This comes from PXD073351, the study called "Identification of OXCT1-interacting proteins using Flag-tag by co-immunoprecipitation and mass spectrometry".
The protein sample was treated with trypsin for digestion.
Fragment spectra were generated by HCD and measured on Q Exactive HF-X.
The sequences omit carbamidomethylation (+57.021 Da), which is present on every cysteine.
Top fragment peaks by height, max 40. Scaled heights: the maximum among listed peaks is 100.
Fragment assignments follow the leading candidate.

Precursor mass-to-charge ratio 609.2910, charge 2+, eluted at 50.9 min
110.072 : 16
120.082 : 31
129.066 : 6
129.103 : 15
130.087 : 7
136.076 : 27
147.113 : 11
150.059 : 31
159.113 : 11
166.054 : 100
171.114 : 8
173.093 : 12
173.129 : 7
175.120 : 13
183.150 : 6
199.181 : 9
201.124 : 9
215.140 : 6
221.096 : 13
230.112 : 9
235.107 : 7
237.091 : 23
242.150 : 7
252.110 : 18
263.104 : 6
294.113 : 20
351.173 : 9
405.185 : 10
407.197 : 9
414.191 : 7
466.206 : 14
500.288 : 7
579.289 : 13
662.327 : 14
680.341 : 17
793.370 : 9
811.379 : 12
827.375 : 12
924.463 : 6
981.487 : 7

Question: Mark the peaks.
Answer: 166.054: y1+; 237.091: y2+; 294.113: y3+; 407.197: y4+; 252.110: b3+; 466.206: b5+; 579.289: b6+; 680.341: b7+; 811.379: b8+; 924.463: b9+; 981.487: b10+; 173.093: y2-CH4SO+; 230.112: y3-CH4SO+; 662.327: b7-H2O+; 793.370: b8-H2O+; 129.066: GA internal; 171.114: LG internal; 215.140: LT internal; 242.150: LGA internal; 110.072: immonium H

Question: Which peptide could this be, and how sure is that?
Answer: {"GGHVDLTMLGAM[Oxidation]": "confident"}

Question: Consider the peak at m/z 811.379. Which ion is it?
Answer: At m/z 811.379: b8+, corresponding to the first 8 residues (GGHVDLTM), charge 1+.

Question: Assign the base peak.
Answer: Peak at m/z 166.054, assigned y1+: the last residue (M), charge 1+.

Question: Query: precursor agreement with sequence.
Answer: The computed m/z is 609.2863; the error is therefore +7.7 ppm.